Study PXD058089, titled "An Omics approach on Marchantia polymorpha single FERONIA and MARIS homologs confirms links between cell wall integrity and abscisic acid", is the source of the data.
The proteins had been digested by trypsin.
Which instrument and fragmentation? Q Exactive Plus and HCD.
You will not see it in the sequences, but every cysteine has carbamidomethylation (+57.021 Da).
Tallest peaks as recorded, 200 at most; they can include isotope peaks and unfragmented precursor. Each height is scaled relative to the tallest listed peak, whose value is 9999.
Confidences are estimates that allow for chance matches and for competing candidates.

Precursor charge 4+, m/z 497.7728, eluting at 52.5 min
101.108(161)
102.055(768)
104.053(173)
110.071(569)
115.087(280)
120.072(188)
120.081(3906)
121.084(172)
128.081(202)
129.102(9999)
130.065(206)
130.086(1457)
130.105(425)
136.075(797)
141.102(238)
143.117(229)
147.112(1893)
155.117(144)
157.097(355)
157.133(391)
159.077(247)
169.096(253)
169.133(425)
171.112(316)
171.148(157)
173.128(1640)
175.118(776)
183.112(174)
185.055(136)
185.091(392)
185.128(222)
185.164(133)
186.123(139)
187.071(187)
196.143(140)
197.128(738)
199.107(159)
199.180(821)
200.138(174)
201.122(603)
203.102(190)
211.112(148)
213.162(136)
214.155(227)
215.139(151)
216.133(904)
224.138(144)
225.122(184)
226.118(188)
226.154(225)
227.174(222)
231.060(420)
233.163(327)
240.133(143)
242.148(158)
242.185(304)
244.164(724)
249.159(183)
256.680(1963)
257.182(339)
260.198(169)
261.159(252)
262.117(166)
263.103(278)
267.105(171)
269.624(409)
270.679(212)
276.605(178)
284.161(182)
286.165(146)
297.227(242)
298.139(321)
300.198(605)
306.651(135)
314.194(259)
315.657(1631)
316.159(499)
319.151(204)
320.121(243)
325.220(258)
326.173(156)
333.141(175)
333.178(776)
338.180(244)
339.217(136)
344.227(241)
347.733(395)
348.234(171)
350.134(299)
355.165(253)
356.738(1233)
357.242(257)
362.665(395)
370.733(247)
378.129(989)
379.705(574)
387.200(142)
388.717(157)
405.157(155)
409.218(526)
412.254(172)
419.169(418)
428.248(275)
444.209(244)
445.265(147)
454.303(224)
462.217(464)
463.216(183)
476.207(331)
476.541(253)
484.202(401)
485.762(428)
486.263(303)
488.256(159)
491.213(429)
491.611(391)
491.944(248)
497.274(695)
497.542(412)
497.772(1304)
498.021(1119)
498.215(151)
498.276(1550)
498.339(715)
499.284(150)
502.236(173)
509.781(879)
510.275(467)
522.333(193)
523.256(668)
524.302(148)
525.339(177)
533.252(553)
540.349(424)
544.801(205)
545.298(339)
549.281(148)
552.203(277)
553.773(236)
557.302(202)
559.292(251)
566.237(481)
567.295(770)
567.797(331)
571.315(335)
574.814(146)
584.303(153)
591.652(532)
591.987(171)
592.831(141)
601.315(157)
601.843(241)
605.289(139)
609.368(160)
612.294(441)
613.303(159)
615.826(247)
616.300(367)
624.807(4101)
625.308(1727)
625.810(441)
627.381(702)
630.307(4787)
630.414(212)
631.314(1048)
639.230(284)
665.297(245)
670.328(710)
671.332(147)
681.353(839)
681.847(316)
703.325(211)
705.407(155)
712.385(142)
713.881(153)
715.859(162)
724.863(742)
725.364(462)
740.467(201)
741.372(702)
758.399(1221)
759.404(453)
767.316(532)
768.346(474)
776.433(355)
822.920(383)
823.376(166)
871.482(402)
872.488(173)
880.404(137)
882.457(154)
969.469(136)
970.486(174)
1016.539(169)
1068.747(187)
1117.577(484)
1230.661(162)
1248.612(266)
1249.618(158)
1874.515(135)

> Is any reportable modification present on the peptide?
Yes. Mods: deamidation on N8.

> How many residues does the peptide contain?
A total of 18 residues.

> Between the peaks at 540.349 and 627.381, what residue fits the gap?
Observed 87.032, residue mass 87.032, matched to serine (S).

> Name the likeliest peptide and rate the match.
SKKPVSIN(deam)DFLKPAEGEK (99%)

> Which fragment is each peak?
129.102 is y1-H2O | 630.307 is y6 | 624.807 is y11^2+ | 120.081 is imm F | 147.112 is y1 | 625.308 is y11^2+ isotope | 173.128 is SI-CO internal | 315.657 is y6^2+ | 498.276 is precursor^4+ 2nd isotope | 130.086 is y1-NH3 | 497.772 is precursor^4+ | 758.399 is y7 | 498.021 is precursor^4+ isotope | 631.314 is y6 isotope | 378.129 is N(deam)DF internal | 216.133 is b2 | 509.781 is y9^2+ | 681.353 is y12^2+ | 333.178 is y3 | 567.295 is y10^2+ | 102.055 is imm E | 724.863 is y13^2+ | 197.128 is PV internal | 627.381 is b6 | 741.372 is y7-NH3 | 201.122 is SI internal | 379.705 is y7^2+ | 533.252 is y5 | 591.652 is y16^3+ | 316.159 is y6^2+ isotope | 1117.577 is b10 | 462.217 is y4 | 725.364 is y13^2+ isotope | 759.404 is y7 isotope | 612.294 is y6-H2O | 625.810 is y11^2+ 2nd isotope | 491.213 is IN(deam)DF internal | 485.762 is b9^2+ | 169.133 is PV-CO internal | 130.105 is y1-H2O isotope | 540.349 is b5 | 231.060 is N(deam)D internal | 871.482 is y8 | 484.202 is PAEGE internal | 822.920 is y15^2+ | 616.300 is y11-NH3^2+ | 567.797 is y10^2+ isotope | 233.163 is FL-CO internal | 298.139 is PAE internal | 242.185 is LK internal | 486.263 is b9^2+ isotope | 263.103 is DF internal | 428.248 is b8^2+ | 1248.612 is y11 | 314.194 is b6^2+ | 325.220 is KPV internal | 169.096 is PA internal | 261.159 is FL internal | 559.292 is b10^2+ | 159.077 is EG-CO internal | 370.733 is b7^2+ | 444.209 is y4-H2O | 344.227 is b3 | 141.102 is PA-CO internal | 226.154 is KP internal | 270.679 is b5^2+ | 130.065 is y2-NH3^2+ | 740.467 is b7 | 522.333 is b5-H2O | 187.071 is EG internal | 284.161 is PVS internal | 183.112 is SI-H2O internal | 872.488 is y8 isotope | 121.084 is imm F isotope | 412.254 is KPVS internal | 591.987 is y16^3+ isotope | 1230.661 is b11 | 715.859 is y13-H2O^2+ | 101.108 is imm K | 609.368 is b6-H2O | 199.107 is b2-NH3 | 1249.618 is y11 isotope | 306.651 is y6-H2O^2+